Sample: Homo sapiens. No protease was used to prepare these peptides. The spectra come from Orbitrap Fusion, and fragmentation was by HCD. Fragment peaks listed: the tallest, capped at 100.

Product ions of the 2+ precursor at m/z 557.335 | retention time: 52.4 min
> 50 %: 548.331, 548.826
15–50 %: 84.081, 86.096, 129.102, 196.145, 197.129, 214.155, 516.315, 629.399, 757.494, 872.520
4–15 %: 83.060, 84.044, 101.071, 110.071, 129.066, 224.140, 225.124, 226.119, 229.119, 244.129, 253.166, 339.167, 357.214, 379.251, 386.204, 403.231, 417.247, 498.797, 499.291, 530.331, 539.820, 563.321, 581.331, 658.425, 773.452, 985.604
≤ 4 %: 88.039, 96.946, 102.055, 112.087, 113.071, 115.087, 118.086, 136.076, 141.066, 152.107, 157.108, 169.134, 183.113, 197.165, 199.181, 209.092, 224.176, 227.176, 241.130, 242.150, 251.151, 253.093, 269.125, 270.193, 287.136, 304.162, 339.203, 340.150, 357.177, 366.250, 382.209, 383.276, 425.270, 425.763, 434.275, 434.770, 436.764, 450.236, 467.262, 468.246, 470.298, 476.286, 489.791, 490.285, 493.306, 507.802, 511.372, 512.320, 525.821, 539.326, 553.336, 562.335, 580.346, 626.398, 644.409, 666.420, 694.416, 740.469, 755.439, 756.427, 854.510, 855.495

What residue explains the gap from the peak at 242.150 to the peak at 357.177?
With a residue mass of 115.027, aspartate (D) matches the gap of 115.027.

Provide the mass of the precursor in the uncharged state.
Using (m/z − 1.00728) × 2, the mass is 1112.655 Da.

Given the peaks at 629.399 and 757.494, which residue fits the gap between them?
gap=128.095; residue=lysine (K); residue mass=128.095

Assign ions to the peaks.
118.086 y1 +V, 403.231 y3 +RE, 516.315 y4 +I, 629.399 y5 +L, 757.494 y6 +K, 379.251 y6++, 872.520 y7 +D, 436.764 y7++, 985.604 y8 +L, 493.306 y8++, 242.150 b2 +QL, 357.177 b3 +D, 434.275 b7++, 498.797 b8++ +E, 229.119 y2-H2O, 386.204 y3-NH3, 499.291 y4-NH3, 740.469 y6-NH3, 854.510 y7-H2O, 855.495 y7-NH3, 224.140 b2-H2O, 225.124 b2-NH3, 339.167 b3-H2O, 340.150 b3-NH3, 467.262 b4-H2O, 468.246 b4-NH3, 580.346 b5-H2O, 581.331 b5-NH3, 694.416 b6-NH3, 425.270 b7-H2O++, 425.763 b7-NH3++, 489.791 b8-H2O++, 490.285 b8-NH3++, 101.071 a1, 214.155 a2, 548.331 prec-H2O++, 548.826 prec-NH3++, 199.181 internal LI-CO, 227.176 internal LI, 244.129 internal DK, 270.193 internal IR, 357.214 internal LDK, 383.276 internal LIR, 470.298 internal LDKL, 511.372 internal KLIR, 512.320 internal LIRE, 84.044 Imm-E-H2O, 84.081 Imm-K-NH3, 86.096 Imm-L/I, 88.039 Imm-D, 102.055 Imm-E, 112.087 Imm-R-NH3

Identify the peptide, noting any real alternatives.
QLDKLIREV
Confidence: 99%

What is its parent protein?
Zinc transporter 6 (SLC30A6, Q6NXT4), residues 265 to 273.

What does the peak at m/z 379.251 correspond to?
That's y6++ at m/z 379.251, in other words the last 6 residues (KLIREV), charge 2+.

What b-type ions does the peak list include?
b2, b3, b7 and b8.

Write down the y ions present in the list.
y1, y3, y4, y5, y6, y7 and y8.